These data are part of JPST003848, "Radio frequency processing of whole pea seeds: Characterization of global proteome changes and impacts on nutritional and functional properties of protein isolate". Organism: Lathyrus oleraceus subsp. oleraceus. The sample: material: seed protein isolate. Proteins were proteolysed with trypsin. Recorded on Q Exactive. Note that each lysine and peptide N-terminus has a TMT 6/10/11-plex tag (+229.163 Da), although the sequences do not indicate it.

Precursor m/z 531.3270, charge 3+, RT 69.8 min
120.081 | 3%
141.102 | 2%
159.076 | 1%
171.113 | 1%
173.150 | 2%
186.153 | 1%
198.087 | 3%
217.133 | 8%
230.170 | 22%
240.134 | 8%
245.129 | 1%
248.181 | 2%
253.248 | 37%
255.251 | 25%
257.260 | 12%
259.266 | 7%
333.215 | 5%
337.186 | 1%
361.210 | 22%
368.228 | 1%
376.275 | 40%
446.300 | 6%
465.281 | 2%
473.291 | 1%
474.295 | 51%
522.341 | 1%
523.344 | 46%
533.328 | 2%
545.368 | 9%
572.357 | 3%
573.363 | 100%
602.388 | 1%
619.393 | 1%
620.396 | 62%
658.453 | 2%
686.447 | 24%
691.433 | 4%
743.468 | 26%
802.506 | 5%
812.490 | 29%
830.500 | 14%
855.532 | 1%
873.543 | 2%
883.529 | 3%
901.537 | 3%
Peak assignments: 376.275 is y1, 523.344 is y2, 620.396 is y3, 691.433 is y4, 361.210 is b1, 474.295 is b2, 573.363 is b3, 686.447 is b4, 743.468 is b5, 830.500 is b6, 901.537 is b7, 602.388 is y3-H2O, 812.490 is b6-H2O, 883.529 is b7-H2O, 333.215 is a1, 446.300 is a2, 545.368 is a3, 658.453 is a4, 802.506 is a6, 873.543 is a7, 159.076 is internal-SA, 171.113 is internal-IG, 217.133 is internal-PF-CO, 240.134 is internal-AAP, 245.129 is internal-PF, 120.081 is immonium F, 230.170 is tag ion
ID: MLVIGSAAPFK
P(correct): 99%
Elemental formula: C69[13C]8H128N14[15N]2O17S | Share of listed intensity explained: 83% | Bond coverage: 10 of 10 | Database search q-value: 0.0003 | Observed mass: 1590.959 Da